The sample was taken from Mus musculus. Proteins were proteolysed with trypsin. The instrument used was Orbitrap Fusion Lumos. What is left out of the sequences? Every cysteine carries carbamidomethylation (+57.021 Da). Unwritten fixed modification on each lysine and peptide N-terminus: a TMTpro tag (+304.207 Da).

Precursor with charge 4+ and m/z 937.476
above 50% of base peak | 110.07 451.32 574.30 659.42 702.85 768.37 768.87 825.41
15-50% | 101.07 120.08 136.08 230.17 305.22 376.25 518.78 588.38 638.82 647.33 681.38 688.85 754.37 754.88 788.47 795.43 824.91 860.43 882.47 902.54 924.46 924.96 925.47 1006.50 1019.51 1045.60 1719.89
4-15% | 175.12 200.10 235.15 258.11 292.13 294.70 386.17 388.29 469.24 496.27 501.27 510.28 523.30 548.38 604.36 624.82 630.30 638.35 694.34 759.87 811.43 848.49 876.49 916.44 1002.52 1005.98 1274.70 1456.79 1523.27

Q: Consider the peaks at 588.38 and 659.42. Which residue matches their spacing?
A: Observed 71.04, residue mass 71.04, matched to alanine (A).

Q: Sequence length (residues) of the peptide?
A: A total of 28 residues.

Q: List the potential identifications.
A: AYAANSHQEQMLAQYVESFTQGSIEAHK (0.99)

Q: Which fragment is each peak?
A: 451.32 (y1), 588.38 (y2), 294.70 (y2++), 659.42 (y3), 788.47 (y4), 1045.60 (y7), 523.30 (y7++), 1274.70 (y9), 376.25 (b1), 681.38 (b4), 795.43 (b5), 882.47 (b6), 1019.51 (b7), 574.30 (b8++), 638.82 (b9++), 702.85 (b10++), 768.37 (b11++), 824.91 (b12++), 860.43 (b13++), 924.46 (b14++), 1005.98 (b15++), 1719.89 (y13-NH3), 630.30 (b9-NH3++), 694.34 (b10-NH3++), 200.10 (internal AQ), 258.11 (internal QE), 292.13 (internal QY), 386.17 (internal QEQ), 101.07 (imm. Q), 110.07 (imm. H), 120.08 (imm. F), 136.08 (imm. Y), 305.22 (intact tag), 768.87 (b11++ M+1), 825.41 (b12++ M+1), 924.96 (b14++ M+1)

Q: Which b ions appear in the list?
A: b1, b4, b5, b6, b7, b8, b9, b10, b11, b12, b13, b14 and b15.

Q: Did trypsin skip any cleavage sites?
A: It has none.